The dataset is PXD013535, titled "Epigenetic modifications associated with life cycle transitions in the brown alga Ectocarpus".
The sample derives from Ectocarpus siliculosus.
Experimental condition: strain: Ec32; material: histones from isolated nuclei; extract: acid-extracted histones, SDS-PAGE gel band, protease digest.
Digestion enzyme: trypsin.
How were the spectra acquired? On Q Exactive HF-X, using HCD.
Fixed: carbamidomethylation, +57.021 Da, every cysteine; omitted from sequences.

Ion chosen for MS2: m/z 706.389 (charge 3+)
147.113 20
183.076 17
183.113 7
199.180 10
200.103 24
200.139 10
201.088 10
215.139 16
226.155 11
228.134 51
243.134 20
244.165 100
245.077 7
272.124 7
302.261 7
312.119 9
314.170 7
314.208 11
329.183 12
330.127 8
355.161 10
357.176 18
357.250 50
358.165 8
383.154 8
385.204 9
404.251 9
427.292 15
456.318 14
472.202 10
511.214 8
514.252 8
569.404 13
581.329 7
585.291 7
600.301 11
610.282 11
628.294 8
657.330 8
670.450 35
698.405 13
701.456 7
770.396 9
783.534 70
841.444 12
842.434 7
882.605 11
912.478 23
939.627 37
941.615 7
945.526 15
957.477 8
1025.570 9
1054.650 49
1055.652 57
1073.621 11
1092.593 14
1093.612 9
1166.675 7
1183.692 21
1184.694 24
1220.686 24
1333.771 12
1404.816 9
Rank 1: KAQEAELAALFDEALLTGVK (high, 90%)
Mods: none
Calculated mass: 2116.1416 Da
Observed mass: 2116.145 Da
Order not shown by the fragments: K1-A2, Q3-A8, D12-E13, A14-L16, T17-V19
Fragment ions: y_1 +K at 147.113, y_4 +TGV at 404.251, y_7 +ALL at 701.456, y_9 +DE at 945.526, y_10 +F at 1092.593, b_2 +KA at 200.139, b_8 at 841.444, b_9 +A at 912.478, b_10 +L at 1025.570, b_2-NH3 at 183.113
Another precursor seems to contribute: GGLEDGVLTLVLPK [z=2] - b_3 at 228.134, y_2 at 244.165, b_4 at 357.176, y_3 at 357.250, y_4 at 456.318, b_5 at 472.202, y_5 at 569.404, b_7 at 628.294, y_6 at 670.450, y_7 at 783.534, y_8 at 882.605, y_9 at 939.627, y_10 at 1054.650, y_11 at 1183.692